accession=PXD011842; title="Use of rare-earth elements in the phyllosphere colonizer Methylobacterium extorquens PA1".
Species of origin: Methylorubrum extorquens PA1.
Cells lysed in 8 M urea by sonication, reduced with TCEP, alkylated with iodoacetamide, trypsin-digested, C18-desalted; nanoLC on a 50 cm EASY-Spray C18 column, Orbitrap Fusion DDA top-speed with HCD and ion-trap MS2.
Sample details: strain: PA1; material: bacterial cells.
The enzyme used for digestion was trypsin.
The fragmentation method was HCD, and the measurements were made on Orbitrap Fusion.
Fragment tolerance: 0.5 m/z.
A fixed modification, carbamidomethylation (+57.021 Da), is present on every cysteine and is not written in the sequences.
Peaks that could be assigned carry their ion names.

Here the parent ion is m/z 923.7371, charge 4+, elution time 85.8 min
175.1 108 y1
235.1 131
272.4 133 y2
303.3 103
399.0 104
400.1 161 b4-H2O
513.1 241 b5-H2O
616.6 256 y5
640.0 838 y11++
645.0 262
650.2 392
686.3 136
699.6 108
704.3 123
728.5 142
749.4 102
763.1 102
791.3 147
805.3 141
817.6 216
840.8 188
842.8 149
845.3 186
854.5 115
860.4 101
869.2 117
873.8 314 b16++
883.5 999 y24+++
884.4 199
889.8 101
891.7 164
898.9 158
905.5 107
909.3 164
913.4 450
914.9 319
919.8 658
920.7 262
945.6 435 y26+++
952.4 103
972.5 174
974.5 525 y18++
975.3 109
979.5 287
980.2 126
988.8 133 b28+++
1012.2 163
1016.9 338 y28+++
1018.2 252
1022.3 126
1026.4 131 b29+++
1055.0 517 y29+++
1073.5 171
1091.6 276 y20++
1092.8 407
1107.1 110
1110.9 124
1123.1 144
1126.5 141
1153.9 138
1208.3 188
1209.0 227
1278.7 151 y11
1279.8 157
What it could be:
* [Carbamyl]-SADTINLTADPNRVPHPAVTGDKPPLEILLCAPR | 0.30
* another sequence or form | 0.70